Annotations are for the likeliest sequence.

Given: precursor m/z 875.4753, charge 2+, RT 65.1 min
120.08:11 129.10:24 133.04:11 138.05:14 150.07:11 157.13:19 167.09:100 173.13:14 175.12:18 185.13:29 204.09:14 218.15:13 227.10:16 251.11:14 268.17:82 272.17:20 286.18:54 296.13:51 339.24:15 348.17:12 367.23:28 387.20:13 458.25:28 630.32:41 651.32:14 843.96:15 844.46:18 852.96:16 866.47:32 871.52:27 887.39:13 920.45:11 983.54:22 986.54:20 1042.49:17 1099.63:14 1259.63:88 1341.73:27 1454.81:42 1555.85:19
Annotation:
175.12  y1
272.17  y2
458.25  y3
871.52  y7
986.54  y8
1099.63  y9
1341.73  y11
1454.81  y12
1555.85  y13
296.13  b2
651.32  b5
167.09  a1
866.47  parent-H2O^2+
Shortlist:
1) H(+57.02)TLNQIDSVKVWPR [0.75]
2) (+57.02)-HTLNQIDSVKVWPR [0.15]
Source protein: Alpha-2-HS-glycoprotein (AHSG, P12763)
Location: 58-71
Taxon: Bos taurus
Measured neutral mass: 1748.936 Da

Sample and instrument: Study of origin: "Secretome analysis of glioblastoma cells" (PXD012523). In terms of species, the sample is from Homo sapiens. Conditions of this sample: strain: LN308 glioblastoma cell line; material: conditioned medium (secretome); medium: serum-free DMEM; extract: ethanol-precipitated proteins, tryptic digest. Enzyme used for proteolysis: trypsin. Spectra were acquired by HCD fragmentation; the instrument was Q Exactive.